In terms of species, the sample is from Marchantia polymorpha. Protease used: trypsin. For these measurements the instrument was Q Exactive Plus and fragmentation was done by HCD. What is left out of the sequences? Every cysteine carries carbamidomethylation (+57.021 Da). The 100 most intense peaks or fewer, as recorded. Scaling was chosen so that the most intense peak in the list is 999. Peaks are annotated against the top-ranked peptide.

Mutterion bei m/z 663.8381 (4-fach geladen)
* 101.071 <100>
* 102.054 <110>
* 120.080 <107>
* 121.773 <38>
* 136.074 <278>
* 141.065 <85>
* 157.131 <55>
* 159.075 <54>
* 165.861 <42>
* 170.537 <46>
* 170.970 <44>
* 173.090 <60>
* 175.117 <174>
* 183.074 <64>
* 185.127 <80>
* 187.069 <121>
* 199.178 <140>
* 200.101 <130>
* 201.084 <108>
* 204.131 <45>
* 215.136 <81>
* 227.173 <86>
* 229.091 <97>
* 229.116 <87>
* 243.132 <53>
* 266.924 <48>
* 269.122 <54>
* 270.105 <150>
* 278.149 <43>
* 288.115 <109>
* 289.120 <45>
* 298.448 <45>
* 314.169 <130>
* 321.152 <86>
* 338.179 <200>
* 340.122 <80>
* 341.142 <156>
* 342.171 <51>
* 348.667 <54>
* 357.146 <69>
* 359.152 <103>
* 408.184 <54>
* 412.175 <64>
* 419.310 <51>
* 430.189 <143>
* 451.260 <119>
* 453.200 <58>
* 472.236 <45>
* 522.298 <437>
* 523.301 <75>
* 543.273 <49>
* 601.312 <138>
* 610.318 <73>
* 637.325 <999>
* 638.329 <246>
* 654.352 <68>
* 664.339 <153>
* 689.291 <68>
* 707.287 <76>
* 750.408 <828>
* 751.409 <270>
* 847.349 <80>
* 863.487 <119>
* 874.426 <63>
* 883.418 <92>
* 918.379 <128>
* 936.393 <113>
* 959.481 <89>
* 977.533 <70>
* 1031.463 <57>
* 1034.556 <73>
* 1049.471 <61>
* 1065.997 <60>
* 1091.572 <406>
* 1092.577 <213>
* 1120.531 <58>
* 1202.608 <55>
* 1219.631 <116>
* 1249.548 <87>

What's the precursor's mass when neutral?
Using (m/z − 1.00728) × 4, the mass is 2651.323 Da.

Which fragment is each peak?
101.071,immonium Q
102.054,immonium E
136.074,immonium Y
157.131,int AL-28
159.075,a2
173.090,int TA
175.117,y1
183.074,int AE-18
185.127,int AL
187.069,b2
199.178,int IL-28
200.101,int AQ
201.084,int AE
215.136,int EL-28
227.173,int IL
229.091,int GGN
229.116,int LD
243.132,int EL
270.105,b3-18
288.115,b3
289.120,b3 isotope
314.169,int LAE
321.152,y2-17
338.179,y2
341.142,b4-18
342.171,int GGNI
357.146,int QGGN
359.152,b4
412.175,b5-18
430.189,b5
451.260,y3
522.298,y4
523.301,y4 isotope
601.312,y11-18(2+)
610.318,y11(2+)
637.325,y5
638.329,y5 isotope
689.291,b8-18
707.287,b8
750.408,y6
751.409,y6 isotope
847.349,b10-18
863.487,y7
918.379,b11-18
936.393,b11
977.533,y8
1031.463,b12-18
1034.556,y9
1049.471,b12
1091.572,y10
1092.577,y10 isotope
1120.531,b13
1202.608,y11-17
1219.631,y11
1249.548,b14

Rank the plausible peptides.
1) ADTAAGGYASALAELAQGGNILDAIYR, probability 99%

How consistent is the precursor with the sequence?
The theoretical value, m/z 663.8371, yields a relative error of +1.6 ppm.

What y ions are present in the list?
y1, y2, y3, y4, y5, y6, y7, y8, y9, y10 and y11.

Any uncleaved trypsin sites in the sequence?
Count: 0.